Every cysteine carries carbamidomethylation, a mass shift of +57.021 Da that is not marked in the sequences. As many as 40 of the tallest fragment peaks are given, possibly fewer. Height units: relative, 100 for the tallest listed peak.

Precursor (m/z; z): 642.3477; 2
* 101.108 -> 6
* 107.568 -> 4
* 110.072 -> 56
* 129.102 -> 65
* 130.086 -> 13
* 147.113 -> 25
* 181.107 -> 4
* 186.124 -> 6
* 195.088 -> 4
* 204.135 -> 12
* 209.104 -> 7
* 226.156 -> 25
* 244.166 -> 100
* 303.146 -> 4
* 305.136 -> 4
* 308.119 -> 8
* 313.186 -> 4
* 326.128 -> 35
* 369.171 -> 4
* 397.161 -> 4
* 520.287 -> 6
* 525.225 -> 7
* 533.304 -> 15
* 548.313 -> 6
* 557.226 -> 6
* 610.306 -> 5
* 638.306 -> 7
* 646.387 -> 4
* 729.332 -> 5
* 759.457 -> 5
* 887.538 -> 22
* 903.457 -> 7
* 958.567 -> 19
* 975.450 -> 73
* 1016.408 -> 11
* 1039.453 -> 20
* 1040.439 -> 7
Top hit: MGHAGAIISGGKGK (0.99)
PTMs: none | Error: -0.6 ppm | Intensity explained: 52% | Cleavages seen: 8 of 13 | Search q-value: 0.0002 | Observed mass: 1282.681 Da
Assigned peaks: Imm-K = 101.108, Imm-H = 110.072, y1-H2O = 129.102, y1-NH3 = 130.086, y1 = 147.113, y2-H2O = 186.124, y2 = 204.135, b3-H2O = 308.119, AGAI internal = 313.186, b3 = 326.128, a4 = 369.171, b4 = 397.161, b6 = 525.225, y6 = 533.304, y12^2+ = 548.313, b7 = 638.306, y7 = 646.387, y10 = 887.538, y11 = 958.567

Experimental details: This sample is of Hyphomicrobium sp. MC8b origin. Digest: trypsin. Instrument | Q Exactive HF.